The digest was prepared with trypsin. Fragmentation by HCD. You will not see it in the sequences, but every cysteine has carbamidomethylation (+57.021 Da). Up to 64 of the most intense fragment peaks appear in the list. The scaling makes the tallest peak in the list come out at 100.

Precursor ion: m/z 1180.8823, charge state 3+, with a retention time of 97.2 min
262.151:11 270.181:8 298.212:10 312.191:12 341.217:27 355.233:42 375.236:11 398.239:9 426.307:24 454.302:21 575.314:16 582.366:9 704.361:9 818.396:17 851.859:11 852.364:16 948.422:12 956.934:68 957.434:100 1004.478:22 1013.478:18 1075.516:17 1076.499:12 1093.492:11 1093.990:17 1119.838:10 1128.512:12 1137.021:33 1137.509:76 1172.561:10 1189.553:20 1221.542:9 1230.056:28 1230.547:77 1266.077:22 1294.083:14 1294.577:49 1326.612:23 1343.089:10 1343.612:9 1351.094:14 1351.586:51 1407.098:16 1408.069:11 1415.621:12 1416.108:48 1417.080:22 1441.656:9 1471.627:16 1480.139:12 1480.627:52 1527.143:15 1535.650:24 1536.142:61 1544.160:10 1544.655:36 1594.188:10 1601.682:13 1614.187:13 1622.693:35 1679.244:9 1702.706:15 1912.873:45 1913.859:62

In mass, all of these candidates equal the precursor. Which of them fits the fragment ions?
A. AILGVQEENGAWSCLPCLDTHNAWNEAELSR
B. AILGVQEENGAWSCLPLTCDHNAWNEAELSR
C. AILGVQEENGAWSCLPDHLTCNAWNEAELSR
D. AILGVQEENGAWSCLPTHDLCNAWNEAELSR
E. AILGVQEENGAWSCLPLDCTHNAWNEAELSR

Which one? B, AILGVQEENGAWSCLPLTCDHNAWNEAELSR.

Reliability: confident, 99%
Ion assignments: y2 +SR at 262.151 | y3 +L at 375.236 | y5 +AE at 575.314 | y6 +E at 704.361 | y7 +N at 818.396 | y8 +W at 1004.478 | y9 +A at 1075.516 | y10 +N at 1189.553 | y11 +H at 1326.612 | y12 +D at 1441.656 | y13 +C at 1601.682 | y14 +T at 1702.706 | y14++ at 851.859 | y16 +PL at 1912.873 | y16++ at 956.934 | y17++ +L at 1013.478 | y18++ +C at 1093.492 | y19++ +S at 1137.021 | y20++ +W at 1230.056 | y22++ +GA at 1294.083 | y23++ +N at 1351.094 | y24++ +E at 1415.621 | y25++ +E at 1480.139 | y26++ +Q at 1544.160 | b3 +AIL at 298.212 | b4 +G at 355.233 | b5 +V at 454.302 | b6 +Q at 582.366 | y16-NH3++ at 948.422 | y19-NH3++ at 1128.512 | y20-NH3++ at 1221.542 | y24-NH3++ at 1407.098 | y25-NH3++ at 1471.627 | y26-NH3++ at 1535.650 | a5 at 426.307 | internal LGV at 270.181 | internal PLT at 312.191 | internal LGVQ at 398.239 | y14++ 13C at 852.364 | y16++ 13C at 957.434 | y18++ 13C at 1093.990 | y20++ 13C at 1230.547 | y26-NH3++ 13C at 1536.142